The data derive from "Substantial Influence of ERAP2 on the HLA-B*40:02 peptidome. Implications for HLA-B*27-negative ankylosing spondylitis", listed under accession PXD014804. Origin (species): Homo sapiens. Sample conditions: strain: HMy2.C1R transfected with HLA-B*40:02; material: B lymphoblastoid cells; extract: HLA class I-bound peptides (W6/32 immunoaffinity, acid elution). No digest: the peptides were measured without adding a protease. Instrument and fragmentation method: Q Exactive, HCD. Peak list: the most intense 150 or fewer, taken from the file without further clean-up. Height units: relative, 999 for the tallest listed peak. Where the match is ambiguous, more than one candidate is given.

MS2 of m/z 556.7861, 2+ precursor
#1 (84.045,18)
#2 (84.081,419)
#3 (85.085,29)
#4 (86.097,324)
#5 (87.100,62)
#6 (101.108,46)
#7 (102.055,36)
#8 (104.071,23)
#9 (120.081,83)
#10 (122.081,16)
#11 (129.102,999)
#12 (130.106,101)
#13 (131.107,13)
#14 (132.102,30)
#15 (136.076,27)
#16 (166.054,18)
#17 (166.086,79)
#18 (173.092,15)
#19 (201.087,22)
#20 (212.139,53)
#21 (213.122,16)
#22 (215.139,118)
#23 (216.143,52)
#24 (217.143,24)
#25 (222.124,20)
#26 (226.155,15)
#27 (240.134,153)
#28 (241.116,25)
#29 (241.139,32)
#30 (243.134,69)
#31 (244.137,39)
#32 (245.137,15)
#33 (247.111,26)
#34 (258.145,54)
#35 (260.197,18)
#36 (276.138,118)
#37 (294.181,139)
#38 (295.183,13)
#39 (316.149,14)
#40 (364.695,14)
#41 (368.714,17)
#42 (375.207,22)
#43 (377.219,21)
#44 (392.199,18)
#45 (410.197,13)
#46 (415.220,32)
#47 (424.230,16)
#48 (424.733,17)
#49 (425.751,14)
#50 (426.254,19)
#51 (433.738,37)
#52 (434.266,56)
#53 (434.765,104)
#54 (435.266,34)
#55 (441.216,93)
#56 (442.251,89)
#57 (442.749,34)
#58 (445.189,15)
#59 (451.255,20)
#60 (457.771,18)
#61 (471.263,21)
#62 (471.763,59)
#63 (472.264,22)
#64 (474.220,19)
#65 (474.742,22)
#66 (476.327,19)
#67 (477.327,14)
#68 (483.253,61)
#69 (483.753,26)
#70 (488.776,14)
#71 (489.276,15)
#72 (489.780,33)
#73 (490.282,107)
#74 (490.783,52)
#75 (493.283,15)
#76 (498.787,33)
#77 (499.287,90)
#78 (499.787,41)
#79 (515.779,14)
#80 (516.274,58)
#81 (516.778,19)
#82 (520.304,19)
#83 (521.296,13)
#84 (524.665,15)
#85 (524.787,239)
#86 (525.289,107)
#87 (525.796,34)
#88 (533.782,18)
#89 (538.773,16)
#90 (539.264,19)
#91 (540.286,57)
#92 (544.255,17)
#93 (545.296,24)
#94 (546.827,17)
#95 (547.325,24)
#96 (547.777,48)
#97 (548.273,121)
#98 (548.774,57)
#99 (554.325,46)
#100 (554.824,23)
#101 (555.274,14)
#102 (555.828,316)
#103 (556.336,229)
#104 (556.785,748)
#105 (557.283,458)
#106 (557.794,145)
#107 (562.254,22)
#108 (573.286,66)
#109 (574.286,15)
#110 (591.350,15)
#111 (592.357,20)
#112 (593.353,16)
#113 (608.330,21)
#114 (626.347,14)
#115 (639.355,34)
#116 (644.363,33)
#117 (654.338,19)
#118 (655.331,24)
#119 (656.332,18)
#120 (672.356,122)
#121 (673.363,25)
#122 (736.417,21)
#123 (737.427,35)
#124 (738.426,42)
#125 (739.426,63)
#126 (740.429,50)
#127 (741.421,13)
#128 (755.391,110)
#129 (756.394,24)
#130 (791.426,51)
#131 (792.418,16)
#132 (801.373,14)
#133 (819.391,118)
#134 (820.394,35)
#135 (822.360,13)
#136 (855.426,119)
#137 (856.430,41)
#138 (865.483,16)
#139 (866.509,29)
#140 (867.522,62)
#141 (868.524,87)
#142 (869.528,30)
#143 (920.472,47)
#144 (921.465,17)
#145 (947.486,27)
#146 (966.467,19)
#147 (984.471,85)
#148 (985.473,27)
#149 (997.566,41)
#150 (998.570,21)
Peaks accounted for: 166.086 y1 +F; 294.181 y2 +K; 441.216 y3 +M(+15.99); 540.286 y4 +V; 639.355 y5 +V; 855.426 y7 +SE; 984.471 y8 +E; 258.145 b2 +KE; 474.220 b4 +SE; 573.286 b5 +V; 672.356 b6 +V; 819.391 b7 +M(+15.99); 410.197 b7++; 947.486 b8 +K; 377.219 y3-CH4SO; 791.426 y7-CH4SO; 920.472 y8-CH4SO; 966.467 y8-H2O; 240.134 b2-H2O; 241.116 b2-NH3; 655.331 b6-NH3; 755.391 b7-CH4SO; 101.108 a1; 545.296 a5; 644.363 a6; 524.787 prec-CH4SO++; 547.777 prec-H2O++; 548.273 prec-NH3++; 556.785 prec++; 316.149 internal SEV; 375.207 internal VM(+15.99)K; 415.220 internal SEVV; 84.045 Imm-E-H2O; 84.081 Imm-K-NH3; 102.055 Imm-E; 120.081 Imm-F; 85.085 Imm-K-NH3 iso1; 241.139 b2-H2O iso1; 295.183 y2 iso1; 525.289 prec-CH4SO++ iso1; 525.796 prec-CH4SO++ iso2; 548.774 prec-NH3++ iso1; 557.283 prec++ iso1; 574.286 b5 iso1; 656.332 b6-NH3 iso1; 673.363 b6 iso1; 756.394 b7-CH4SO iso1; 820.394 b7 iso1; 856.430 y7 iso1; 985.473 y8 iso1
Suggested sequence: KESEVVM(+15.99)KF (very strong)
Modifications: oxidation on M7 | Chemical formula: C49H81N11O16S | Monoisotopic mass: 1111.5583 Da | Error: -0.6 ppm | Intensity explained: 45% | Species: Homo sapiens | Measured neutral mass: 1111.558 Da